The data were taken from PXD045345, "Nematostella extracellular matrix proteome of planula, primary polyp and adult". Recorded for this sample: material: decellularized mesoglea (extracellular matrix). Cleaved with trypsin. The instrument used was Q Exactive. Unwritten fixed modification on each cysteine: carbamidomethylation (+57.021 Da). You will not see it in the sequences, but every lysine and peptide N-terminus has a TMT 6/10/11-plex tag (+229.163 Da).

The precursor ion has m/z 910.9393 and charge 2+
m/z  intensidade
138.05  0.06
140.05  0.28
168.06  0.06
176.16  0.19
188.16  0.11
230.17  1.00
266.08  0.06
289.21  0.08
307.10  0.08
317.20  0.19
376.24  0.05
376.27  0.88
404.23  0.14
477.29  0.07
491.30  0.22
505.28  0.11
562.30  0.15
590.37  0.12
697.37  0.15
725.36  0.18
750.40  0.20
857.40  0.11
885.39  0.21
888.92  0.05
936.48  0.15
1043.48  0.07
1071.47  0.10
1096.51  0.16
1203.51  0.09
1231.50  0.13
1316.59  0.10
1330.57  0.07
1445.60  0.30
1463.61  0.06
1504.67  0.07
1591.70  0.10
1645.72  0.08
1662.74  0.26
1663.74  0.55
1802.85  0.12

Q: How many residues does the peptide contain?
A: A total of 11 residues.

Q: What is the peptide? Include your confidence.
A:
1) SSTGYCWCVDK, 99%

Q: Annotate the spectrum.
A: 230.17 intact tag | 376.27 y1+ | 1445.60 b10+ | 491.30 y2+ | 885.39 b6+ | 750.40 y4+ | 317.20 b1+ | 725.36 b5+ | 1096.51 y6+ | 936.48 y5+ | 697.37 a5+ | 562.30 b4+ | 404.23 b2+ | 1231.50 b8+ | 590.37 y3+ | 857.40 a6+ | 505.28 b3+ | 1316.59 y8+ | 1071.47 b7+ | 1203.51 a8+ | 289.21 a1+ | 477.29 a3+ | 1043.48 a7+ | 1504.67 y10+ | 1330.57 b9+ | 376.24 a2+

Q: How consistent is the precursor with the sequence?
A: The mass error is +0.1 ppm, as the calculated m/z is 910.9392.

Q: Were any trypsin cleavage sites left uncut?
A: Zero missed sites.

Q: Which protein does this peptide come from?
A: Thyroglobulin type-1 domain-containing protein (NEMVEDRAFT_v1g1387, A7S7C4), residues 165 to 175.